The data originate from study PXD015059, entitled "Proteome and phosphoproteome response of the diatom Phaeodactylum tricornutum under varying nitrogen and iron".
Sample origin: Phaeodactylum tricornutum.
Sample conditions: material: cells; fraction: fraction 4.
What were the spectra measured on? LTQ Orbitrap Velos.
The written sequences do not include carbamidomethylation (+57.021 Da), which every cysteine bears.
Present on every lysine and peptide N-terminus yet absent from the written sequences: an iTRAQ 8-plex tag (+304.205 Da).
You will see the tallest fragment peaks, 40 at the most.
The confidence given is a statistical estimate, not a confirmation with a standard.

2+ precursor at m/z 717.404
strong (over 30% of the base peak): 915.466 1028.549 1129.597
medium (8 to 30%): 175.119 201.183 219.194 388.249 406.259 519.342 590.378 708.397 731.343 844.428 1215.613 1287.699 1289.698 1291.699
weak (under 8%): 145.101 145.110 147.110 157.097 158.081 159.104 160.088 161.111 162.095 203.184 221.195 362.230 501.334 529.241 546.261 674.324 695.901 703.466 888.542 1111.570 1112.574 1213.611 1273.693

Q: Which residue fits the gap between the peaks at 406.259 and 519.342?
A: The gap comes to 113.083. The residue that fits is leucine or isoleucine (L/I), residue mass 113.084.

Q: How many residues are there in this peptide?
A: 10 residues.

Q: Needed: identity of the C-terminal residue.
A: The residue is arginine (R).

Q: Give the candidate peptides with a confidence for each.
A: TIAIGQNQER
Probability: 0.99
Other contenders: -

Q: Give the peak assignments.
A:
| m/z | ion |
|---|---|
| 915.466 | y(8) |
| 1028.549 | y(9) |
| 708.397 | prec-H2O(2+) |
| 731.343 | y(6) |
| 844.428 | y(7) |
| 175.119 | y(1) |
| 590.378 | b(3) |
| 406.259 | b(1) |
| 519.342 | b(2) |
| 703.466 | b(4) |
| 674.324 | y(5) |
| 501.334 | b(2)-H2O |
| 529.241 | y(4)-NH3 |
| 546.261 | y(4) |
| 888.542 | b(6) |

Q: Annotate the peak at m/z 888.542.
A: m/z 888.542 is identified as b(6), representing the first 6 residues (TIAIGQ), charge 1+.

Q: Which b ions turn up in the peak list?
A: b1, b2, b3, b4 and b6.

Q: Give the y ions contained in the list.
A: y1, y4, y5, y6, y7, y8 and y9.